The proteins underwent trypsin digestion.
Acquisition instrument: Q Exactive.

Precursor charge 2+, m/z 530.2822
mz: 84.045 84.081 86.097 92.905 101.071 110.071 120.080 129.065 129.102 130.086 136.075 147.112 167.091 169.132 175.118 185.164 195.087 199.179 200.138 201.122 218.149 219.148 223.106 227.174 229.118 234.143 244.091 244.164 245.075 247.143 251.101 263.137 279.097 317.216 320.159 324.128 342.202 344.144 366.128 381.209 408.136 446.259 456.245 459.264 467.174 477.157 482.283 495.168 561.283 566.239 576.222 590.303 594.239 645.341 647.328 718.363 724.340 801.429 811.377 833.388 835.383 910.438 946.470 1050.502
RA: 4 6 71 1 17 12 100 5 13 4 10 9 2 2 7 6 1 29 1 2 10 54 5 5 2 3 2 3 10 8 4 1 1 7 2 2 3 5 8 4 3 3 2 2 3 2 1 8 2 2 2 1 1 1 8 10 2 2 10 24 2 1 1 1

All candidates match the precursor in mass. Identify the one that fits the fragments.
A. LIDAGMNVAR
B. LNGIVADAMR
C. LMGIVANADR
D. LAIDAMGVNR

A: LIDAGMNVAR.

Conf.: confident
Fragment assignments: Imm-L/I = 86.097 | y1+ = 175.118 | a2+ = 199.179 | b2+ = 227.174 | int(DAG) = 244.091 | b3+ = 342.202 | y4+ = 459.264 | y5+ = 590.303 | y6+ = 647.328 | y7+ = 718.363 | y8+ = 833.388 | y9+ = 946.470